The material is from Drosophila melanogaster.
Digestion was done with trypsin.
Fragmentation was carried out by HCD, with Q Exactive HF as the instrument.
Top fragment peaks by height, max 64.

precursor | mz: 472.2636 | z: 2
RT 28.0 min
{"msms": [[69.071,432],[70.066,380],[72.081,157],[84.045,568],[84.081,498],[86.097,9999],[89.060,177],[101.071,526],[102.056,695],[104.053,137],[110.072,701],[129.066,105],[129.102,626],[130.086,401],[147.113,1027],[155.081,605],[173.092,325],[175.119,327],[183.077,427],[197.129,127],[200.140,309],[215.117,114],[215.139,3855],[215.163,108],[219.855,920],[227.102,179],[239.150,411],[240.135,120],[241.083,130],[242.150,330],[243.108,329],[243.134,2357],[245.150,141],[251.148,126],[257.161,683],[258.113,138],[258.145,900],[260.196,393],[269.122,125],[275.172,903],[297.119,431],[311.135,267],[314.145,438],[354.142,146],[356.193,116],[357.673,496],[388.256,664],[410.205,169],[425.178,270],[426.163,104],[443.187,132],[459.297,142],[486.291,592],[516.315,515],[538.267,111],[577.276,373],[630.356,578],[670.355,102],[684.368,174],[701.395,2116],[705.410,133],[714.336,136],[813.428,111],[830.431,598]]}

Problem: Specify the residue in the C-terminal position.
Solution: K (lysine).

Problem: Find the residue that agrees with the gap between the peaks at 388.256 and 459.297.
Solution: The residue matching the gap of 71.041 is alanine (A), residue mass 71.037.

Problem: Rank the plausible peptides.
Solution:
1. IEANGAIQK - confident, 99%

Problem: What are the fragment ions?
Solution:
E-18 immonium: 84.045
K-17 immonium: 84.081
L/I immonium: 86.097
Q immonium: 101.071
E immonium: 102.056
internal GA: 129.066
y(1)-18: 129.102
y(1)-17: 130.086
y(1): 147.113
a(2): 215.139
internal IQ: 242.150
internal ANG: 243.108
b(2): 243.134
y(2)-18: 257.161
y(2)-17: 258.145
y(2): 275.172
internal ANGA: 314.145
internal NGAI: 356.193
y(3): 388.256
b(4)-18: 410.205
y(4): 459.297
y(5): 516.315
b(6)-18: 538.267
y(6): 630.356
y(7)-17: 684.368
y(7): 701.395
y(8): 830.431

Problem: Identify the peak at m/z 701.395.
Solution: m/z 701.395 is assigned as y(7), that is, the last 7 residues (ANGAIQK), charge 1+.